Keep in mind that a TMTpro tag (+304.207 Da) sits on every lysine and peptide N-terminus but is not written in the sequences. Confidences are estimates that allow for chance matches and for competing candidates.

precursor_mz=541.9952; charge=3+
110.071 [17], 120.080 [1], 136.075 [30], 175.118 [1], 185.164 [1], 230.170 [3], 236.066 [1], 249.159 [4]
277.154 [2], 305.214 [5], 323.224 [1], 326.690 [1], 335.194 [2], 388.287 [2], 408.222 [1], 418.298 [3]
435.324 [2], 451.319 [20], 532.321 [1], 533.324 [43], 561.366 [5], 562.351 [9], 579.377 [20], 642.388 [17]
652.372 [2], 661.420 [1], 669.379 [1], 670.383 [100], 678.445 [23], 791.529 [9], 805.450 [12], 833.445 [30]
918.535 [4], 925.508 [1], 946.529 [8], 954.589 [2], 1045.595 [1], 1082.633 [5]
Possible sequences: {"IDHYIVQK": "99%"}
Share of listed intensity explained: 94%
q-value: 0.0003
Protein's organism: Mus musculus
Fragment matches: 451.32 [y1], 579.38 [y2], 678.45 [y3], 791.53 [y4], 954.59 [y5], 418.30 [b1], 533.32 [b2], 670.38 [b3], 833.45 [b4], 946.53 [b5], 1045.60 [b6], 561.37 [y2-H2O], 562.35 [y2-NH3], 661.42 [y3-NH3], 652.37 [b3-H2O], 326.69 [b3-H2O^2], 408.22 [b4-H2O^2], 642.39 [a3], 805.45 [a4], 918.54 [a5], 249.16 [int. YI-CO], 277.15 [int. YI], 110.07 [immonium H], 136.08 [immonium Y], 305.21 [tag ion]

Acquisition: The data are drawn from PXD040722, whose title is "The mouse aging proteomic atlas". Organism of origin: Mus musculus. Recorded for this sample: strain: C57BL/6J; genotype: wild type; mixed in run: ages 6, 15, 24 and 30 months. Protease: trypsin. The mass spectrometer was Orbitrap Fusion Lumos.